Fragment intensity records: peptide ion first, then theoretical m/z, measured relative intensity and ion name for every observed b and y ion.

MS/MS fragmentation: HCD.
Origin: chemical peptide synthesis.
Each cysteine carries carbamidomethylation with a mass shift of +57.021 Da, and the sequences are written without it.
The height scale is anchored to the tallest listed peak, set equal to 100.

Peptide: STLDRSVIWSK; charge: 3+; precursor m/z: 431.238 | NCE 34
	147.113   88 <y1>
	189.087   33 <b2>
	234.145   100 <y2>
	420.224   44 <y3>
	438.259   18 <y7(2+)>
	495.772   35 <y8(2+)>
	533.308   19 <y4>
	552.314   73 <y9(2+)>
	573.299   8 <b5>
	602.838   17 <y10(2+)>
	632.377   6 <y5>
	660.331   8 <b6>
	719.409   9 <y6>
	759.400   7 <b7>
	872.484   4 <b8>

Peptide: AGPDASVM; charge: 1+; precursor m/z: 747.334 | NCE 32
	129.066   2 <b2>
	150.058   5 <y1>
	226.119   9 <b3>
	249.127   8 <y2>
	336.159   4 <y3>
	341.146   100 <b4>
	412.183   63 <b5>
	499.215   41 <b6>
	598.283   15 <b7>
	619.276   28 <y6>
	676.297   4 <y7>

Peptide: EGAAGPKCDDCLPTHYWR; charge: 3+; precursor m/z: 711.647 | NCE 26
	175.119   5 <y1>
	187.071   2 <b2>
	258.108   7 <b3>
	329.146   4 <b4>
	331.164   5 <y4(2+)>
	361.198   5 <y2>
	381.688   2 <y5(2+)>
	430.214   55 <y6(2+)>
	486.756   5 <y7(2+)>
	501.203   1 <b10(2+)>
	524.262   11 <y3>
	566.771   24 <y8(2+)>
	581.219   14 <b11(2+)>
	624.285   11 <y9(2+)>
	637.761   5 <b12(2+)>
	661.320   10 <y4>
	762.368   9 <y5>
	805.340   4 <b15(2+)>
	859.421   100 <y6>
	874.388   9 <y13(2+)>
	886.372   5 <b9>
	886.872   2 <b16(2+)>
	902.898   13 <y14(2+)>
	938.417   9 <y15(2+)>
	972.505   2 <y7>
	979.912   2 <b17(2+)>
	1001.399   18 <b10>
	1161.430   15 <b11>
	1274.514   13 <b12>

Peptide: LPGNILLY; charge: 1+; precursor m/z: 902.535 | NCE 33
	211.144   6 <b2>
	268.166   3 <b3>
	295.165   2 <y2>
	382.208   100 <b4>
	495.293   83 <b5>
	608.377   46 <b6>
	721.461   11 <b7>
	789.451   11 <y7>